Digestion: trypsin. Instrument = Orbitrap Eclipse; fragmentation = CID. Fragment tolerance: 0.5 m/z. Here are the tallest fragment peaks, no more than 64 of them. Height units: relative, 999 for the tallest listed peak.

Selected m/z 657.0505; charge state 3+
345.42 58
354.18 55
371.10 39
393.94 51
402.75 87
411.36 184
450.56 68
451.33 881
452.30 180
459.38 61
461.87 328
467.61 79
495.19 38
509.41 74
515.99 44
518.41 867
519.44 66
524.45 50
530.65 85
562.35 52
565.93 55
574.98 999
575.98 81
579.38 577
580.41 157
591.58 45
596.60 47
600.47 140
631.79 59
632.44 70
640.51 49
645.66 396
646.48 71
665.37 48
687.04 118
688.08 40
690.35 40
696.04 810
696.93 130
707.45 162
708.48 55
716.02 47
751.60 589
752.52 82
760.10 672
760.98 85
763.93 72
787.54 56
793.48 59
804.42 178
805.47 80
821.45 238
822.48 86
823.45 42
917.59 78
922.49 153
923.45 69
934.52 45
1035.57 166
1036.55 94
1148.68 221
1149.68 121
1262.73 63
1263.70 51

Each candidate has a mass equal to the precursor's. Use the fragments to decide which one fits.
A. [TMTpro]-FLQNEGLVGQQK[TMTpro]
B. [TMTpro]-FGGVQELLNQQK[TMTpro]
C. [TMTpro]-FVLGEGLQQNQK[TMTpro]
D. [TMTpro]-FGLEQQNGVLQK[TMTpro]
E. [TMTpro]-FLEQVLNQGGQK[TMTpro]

[TMTpro]-FGGVQELLNQQK[TMTpro], listed as B.

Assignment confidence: 0.99
Assignments:
354.18 → y3²⁺
411.36 → y4²⁺
451.33 → y1
461.87 → b6²⁺
518.41 → b7²⁺
524.45 → y6²⁺
562.35 → y2-NH3
565.93 → b8-H2O²⁺
574.98 → b8²⁺
579.38 → y2
580.41 → y2 iso1
631.79 → b9²⁺
665.37 → b4
687.04 → b10-H2O²⁺
696.04 → b10²⁺
707.45 → y3
708.48 → y3 iso1
760.10 → b11²⁺
793.48 → b5
804.42 → y4-NH3
805.47 → y4-NH3 iso1
821.45 → y4
822.48 → y4 iso1
917.59 → y5-NH3
922.49 → b6
923.45 → b6 iso1
934.52 → y5
1035.57 → b7
1036.55 → b7 iso1
1148.68 → b8
1149.68 → b8 iso1
1262.73 → b9
1263.70 → b9 iso1